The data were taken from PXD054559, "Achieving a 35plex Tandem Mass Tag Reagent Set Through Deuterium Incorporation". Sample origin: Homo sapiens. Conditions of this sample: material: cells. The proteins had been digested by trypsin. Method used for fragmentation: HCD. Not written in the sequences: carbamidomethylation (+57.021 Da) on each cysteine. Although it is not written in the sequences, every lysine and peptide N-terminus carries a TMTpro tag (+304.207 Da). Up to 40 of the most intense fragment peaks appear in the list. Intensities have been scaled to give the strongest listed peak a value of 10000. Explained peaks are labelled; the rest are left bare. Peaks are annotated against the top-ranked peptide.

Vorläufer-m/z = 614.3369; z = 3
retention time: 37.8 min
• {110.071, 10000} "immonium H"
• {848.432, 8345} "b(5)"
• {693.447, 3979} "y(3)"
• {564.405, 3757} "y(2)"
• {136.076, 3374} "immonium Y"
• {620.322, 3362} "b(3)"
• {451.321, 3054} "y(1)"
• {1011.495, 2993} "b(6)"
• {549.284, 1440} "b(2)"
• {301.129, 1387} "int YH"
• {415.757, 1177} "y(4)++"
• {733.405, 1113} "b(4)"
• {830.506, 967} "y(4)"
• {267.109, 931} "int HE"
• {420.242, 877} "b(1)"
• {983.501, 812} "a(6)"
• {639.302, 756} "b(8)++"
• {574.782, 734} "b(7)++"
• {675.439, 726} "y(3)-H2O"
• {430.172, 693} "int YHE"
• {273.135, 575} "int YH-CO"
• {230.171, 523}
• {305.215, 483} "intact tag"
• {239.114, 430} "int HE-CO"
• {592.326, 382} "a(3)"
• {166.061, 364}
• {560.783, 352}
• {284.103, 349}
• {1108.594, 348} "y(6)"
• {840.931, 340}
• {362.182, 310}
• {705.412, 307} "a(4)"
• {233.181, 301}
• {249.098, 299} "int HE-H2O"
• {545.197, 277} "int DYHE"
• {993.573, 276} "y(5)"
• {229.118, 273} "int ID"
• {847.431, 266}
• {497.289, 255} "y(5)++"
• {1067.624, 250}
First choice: DEAIDYHELK
Match confidence: secure, 99%
Modified residues: only the fixed ones
Theoretical neutral mass: 1839.9864 Da
Mass error: +1.4 ppm
Protein's organism: Homo sapiens
Precursor neutral mass: 1839.989 Da
Residues whose order the peaks leave open: none